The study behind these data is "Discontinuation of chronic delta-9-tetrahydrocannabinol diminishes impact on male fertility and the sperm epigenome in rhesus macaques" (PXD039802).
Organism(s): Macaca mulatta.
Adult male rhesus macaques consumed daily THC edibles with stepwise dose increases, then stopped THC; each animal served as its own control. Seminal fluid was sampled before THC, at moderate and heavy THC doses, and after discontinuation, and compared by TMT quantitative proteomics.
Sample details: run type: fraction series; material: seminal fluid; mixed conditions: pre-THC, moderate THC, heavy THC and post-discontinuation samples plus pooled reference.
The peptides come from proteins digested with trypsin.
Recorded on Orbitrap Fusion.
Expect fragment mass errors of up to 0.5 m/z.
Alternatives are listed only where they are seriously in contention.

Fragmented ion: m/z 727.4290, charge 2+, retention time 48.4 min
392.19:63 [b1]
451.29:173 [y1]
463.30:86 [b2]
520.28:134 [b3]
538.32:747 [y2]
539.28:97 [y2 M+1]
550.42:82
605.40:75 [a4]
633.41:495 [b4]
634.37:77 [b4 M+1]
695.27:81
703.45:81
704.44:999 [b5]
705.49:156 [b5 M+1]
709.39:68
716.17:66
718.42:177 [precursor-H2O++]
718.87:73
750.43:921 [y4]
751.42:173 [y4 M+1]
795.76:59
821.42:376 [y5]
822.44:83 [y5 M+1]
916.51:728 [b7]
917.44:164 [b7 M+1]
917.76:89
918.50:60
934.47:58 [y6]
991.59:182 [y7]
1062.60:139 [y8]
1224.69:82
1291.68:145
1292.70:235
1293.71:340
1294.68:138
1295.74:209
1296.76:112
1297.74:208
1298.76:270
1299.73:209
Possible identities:
- [TMTpro]-SAGLAPDSK[TMTpro] (prob. 99%)
Modified residues: a TMTpro tag on the N-terminus and a TMTpro tag on K9
Mass error: +0.1 ppm
Explained intensity: 70%
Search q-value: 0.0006
Neutral mass: 1452.843 Da